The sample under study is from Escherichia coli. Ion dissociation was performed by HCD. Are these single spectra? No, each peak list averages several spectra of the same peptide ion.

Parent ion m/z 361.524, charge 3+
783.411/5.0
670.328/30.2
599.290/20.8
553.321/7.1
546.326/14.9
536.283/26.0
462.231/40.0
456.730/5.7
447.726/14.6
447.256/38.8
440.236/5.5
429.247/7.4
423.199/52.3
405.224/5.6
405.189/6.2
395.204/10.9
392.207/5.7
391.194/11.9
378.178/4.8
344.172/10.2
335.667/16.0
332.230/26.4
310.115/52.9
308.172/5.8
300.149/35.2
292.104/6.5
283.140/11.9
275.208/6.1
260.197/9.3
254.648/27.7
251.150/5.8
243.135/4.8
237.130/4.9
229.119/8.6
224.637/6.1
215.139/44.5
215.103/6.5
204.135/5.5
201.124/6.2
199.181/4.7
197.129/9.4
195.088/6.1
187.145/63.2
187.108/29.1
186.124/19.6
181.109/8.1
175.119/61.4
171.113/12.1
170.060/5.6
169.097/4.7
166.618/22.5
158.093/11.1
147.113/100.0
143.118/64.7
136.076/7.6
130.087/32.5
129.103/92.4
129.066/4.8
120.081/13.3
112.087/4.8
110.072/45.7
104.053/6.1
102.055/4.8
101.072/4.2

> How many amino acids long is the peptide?
Residues: 10.

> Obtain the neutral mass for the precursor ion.
From (m/z − 1.00728) × 3 we get 1081.550 Da.

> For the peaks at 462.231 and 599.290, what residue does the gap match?
The match is histidine (H): gap 137.059, residue mass 137.059.

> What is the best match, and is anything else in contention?
AVEIAHASER
Assignment confidence: 99%

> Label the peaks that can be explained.
y(1)	175.12
y(3)	391.19
y(4)	462.23
y(5)	599.29
y(6)	670.33
y(6)^2	335.67
y(7)	783.41
y(7)^2	392.21
y(8)^2	456.73
b(2)	171.11
y(1)-NH3	158.09
y(8)-H2O^2	447.73
a(2)	143.12
immonium E	102.06
immonium H	110.07
immonium R-NH3	112.09

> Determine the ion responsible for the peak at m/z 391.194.
The annotation at m/z 391.194 is y(3), which stands for the last 3 residues (SER), charge 1+.

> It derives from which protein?
Citrate lyase subunit beta (citE, P0A9I1), residues 147 to 156.